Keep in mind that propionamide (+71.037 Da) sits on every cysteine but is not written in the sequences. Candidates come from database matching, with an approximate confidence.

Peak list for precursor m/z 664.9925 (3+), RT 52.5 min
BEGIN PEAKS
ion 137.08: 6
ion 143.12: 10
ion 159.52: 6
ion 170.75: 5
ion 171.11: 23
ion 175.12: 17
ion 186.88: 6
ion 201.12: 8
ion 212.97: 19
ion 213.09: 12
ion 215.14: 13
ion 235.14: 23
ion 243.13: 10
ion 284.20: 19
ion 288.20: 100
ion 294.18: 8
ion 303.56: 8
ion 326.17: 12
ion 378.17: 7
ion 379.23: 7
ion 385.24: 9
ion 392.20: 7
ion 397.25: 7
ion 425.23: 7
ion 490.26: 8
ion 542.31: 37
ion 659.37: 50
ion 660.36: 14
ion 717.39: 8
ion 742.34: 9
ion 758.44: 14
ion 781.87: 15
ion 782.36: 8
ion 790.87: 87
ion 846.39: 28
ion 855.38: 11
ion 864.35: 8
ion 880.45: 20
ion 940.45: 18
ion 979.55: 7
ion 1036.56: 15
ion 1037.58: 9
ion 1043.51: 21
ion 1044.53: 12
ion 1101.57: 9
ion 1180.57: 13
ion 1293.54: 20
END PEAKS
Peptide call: LGIEPSTDHYYQVSDIR
Reliability: 0.99
Competing matches: none found
PTMs: none; Elemental formula: C88H133N23O30; Theoretical neutral mass: 1991.9589 Da; Error: -1.6 ppm; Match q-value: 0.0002; Taxon: Bos taurus; Observed mass: 1991.956 Da; Residues the ladder does not order: S6-D8, Q12-V13, S14-D15
Annotation:
143.12 a2
171.11 b2
175.12 y1
215.14 int IE-CO
243.13 int IE
284.20 b3
288.20 y2
490.26 y4
717.39 y6
742.34 y12++
781.87 y13-H2O++
782.36 y13-NH3++
790.87 y13++
846.39 y14-H2O++
880.45 y7
940.45 y16++
1043.51 y8
1180.57 y9

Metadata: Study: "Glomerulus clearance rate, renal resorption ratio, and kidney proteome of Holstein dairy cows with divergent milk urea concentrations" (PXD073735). organism=Bos taurus. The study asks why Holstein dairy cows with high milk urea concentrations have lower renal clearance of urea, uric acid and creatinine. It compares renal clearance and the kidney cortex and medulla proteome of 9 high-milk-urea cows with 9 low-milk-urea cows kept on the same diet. Sample details: strain: German Holstein; material: kidney cortex and medulla; medium: total mixed ration, 15% crude protein. Peptides were generated by digestion with trypsin. Instrument = Q Exactive HF.